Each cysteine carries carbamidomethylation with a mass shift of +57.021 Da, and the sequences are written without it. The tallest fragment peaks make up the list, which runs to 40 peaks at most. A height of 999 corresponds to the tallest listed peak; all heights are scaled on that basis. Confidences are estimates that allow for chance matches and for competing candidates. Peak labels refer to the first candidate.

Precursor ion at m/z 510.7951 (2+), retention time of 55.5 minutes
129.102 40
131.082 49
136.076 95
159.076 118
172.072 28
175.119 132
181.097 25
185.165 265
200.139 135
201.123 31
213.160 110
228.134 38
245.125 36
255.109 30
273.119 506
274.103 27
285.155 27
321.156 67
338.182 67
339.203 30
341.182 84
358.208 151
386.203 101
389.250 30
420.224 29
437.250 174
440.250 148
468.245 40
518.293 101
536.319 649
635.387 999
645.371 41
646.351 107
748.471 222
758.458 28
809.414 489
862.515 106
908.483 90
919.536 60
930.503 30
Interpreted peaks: 175.119 is y1 +R, 338.182 is y2 +Y, 437.250 is y3 +V, 536.319 is y4 +V, 635.387 is y5 +V, 748.471 is y6 +I, 862.515 is y7 +N, 919.536 is y8 +G, 159.076 is b2 +TG, 273.119 is b3 +N, 386.203 is b4 +I, 321.156 is y2-NH3, 420.224 is y3-NH3, 255.109 is b3-H2O, 468.245 is b5-NH3, 131.082 is a2, 245.125 is a3, 358.208 is a4, 172.072 is int(GN), 185.165 is int(IV-CO), 200.139 is int(NI-CO), 213.160 is int(IV), 228.134 is int(NI), 285.155 is int(GNI), 136.076 is immonium Y
Sequence: TGNIVVVYR
Est. probability: 99%
Formula: C46H77N13O13
Calculated mass: 1019.5764 Da
Intensity explained: 77%
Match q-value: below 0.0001
Neutral mass: 1019.576 Da

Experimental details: Conditions of this sample: organism: human gut microbiota; material: fecal microbes (stool). Digested with trypsin. The fragmentation method was HCD, and the measurements were made on Orbitrap Fusion.